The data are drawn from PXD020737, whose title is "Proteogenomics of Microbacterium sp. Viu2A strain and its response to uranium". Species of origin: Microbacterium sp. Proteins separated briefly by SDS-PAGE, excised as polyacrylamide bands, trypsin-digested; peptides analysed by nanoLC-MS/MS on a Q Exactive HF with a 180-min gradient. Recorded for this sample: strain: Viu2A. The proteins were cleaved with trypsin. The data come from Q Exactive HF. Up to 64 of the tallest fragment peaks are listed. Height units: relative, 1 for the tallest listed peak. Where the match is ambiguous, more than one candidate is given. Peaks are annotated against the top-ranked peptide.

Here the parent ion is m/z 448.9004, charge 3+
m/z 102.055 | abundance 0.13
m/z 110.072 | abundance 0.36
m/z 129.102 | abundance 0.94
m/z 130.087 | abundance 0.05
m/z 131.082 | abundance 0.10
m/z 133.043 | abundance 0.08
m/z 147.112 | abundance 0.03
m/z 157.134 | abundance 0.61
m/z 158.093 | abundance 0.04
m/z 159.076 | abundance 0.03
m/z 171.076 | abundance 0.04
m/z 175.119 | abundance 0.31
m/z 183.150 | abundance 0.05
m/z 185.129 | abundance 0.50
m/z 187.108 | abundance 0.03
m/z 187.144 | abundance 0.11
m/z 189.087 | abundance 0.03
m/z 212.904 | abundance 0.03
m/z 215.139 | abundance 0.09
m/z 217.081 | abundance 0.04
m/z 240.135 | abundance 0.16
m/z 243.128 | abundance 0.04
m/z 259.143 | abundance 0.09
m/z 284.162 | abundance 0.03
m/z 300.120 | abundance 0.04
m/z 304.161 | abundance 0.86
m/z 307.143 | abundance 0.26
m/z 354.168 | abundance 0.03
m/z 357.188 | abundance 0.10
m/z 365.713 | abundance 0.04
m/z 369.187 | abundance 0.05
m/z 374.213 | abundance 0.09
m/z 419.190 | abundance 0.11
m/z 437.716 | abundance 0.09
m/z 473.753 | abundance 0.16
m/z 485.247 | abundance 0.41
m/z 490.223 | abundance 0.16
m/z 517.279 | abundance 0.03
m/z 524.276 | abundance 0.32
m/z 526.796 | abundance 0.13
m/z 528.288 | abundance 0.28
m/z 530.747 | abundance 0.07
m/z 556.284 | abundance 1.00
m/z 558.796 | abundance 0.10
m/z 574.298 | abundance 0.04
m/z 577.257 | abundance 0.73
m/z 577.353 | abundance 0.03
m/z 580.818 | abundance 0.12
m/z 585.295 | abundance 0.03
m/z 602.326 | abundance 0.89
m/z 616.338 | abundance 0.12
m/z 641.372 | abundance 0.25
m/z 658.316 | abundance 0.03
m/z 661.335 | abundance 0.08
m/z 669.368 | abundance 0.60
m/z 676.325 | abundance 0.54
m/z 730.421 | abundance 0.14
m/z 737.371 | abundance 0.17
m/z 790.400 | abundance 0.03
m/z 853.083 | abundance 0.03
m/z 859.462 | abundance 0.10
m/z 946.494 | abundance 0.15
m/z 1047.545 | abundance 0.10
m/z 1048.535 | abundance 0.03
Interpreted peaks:
ion	m/z
y1	175.12
y2	304.16
y3	419.19
y4	490.22
y5	577.26
y6	676.33
b3	357.19
b4	485.25
b4++	243.13
b5	556.28
b6	669.37
y1-NH3	158.09
y6-H2O	658.32
a5	528.29
a6	641.37
imm(E)	102.06
Proposed peptide: RAEQALVSADER
Assignment confidence: very high, 99%
PTMs: none | Chemical formula: C54H93N19O21 | Precursor mass error: +0.0 ppm | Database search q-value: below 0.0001 | Source protein: Uncharacterized protein (NMQ05_11275, A0ACD4B225)
Further peaks fit a co-eluting peptide: IAITSEKPQTTR/3 at m/z 448.92, with b2 185.13, y5 602.33, y6 730.42, y7 859.46, y8 946.49, y9 1047.55